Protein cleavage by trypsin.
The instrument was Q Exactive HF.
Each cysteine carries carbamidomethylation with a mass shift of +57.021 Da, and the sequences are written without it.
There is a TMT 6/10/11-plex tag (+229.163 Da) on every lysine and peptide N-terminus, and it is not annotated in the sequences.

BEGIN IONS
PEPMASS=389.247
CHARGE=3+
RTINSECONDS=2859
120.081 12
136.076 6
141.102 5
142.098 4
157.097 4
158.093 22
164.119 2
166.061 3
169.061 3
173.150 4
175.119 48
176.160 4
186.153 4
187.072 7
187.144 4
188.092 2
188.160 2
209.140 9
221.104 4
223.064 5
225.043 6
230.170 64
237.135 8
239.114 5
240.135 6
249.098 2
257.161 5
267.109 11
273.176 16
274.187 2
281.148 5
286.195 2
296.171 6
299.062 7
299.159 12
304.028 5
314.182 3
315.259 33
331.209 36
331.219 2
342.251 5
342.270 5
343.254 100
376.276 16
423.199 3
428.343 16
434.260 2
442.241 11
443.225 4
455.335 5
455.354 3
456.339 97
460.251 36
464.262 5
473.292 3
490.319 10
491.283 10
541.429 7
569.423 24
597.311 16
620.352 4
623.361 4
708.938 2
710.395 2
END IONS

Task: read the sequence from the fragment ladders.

The precursor's neutral mass is 1164.719 Da, given m/z 389.247 and charge 3+.

y series, read from the C-terminus, beginning at water plus a proton (19.018):
y1 175.119: +156.101 = R
y2 274.187: +99.068 = V
y3 331.209: +57.022 = G
y4 460.251: +129.042 = E
y5 597.311: +137.060 = H
y6 710.395: +113.084 = L/I
From the last y ion to the intact peptide (MH+): 455.33 = possibly L/I + L/I, after taking off the terminal +229.16

b series (read from the N-terminus; start 1.007, a proton):
b1 343.254: +342.247 = L/I with the terminal +229.16
b2 456.339: +113.085 = L/I
b3 569.423: +113.084 = L/I

So the match is LLIHEGVR, and its mass works out to 1164.718 Da. Caveat: nothing in these steps tells L from I.

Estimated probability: 99%
Peak annotations: y1 (175.119), y2 (274.187), y3 (331.209), y4 (460.251), y5 (597.311), y5++ (299.159), y6 (710.395), b1 (343.254), b2 (456.339), b3 (569.423), y1-NH3 (158.093), y2-NH3 (257.161), y3-NH3 (314.182), y4-H2O (442.241), y4-NH3 (443.225), a1 (315.259), a2 (428.343), a3 (541.429), internal GV (157.097), internal EG-H2O (169.061), internal EG (187.072), internal HE-CO (239.114), internal HE-H2O (249.098), internal HE (267.109), internal HEGV (423.199), intact tag (230.170)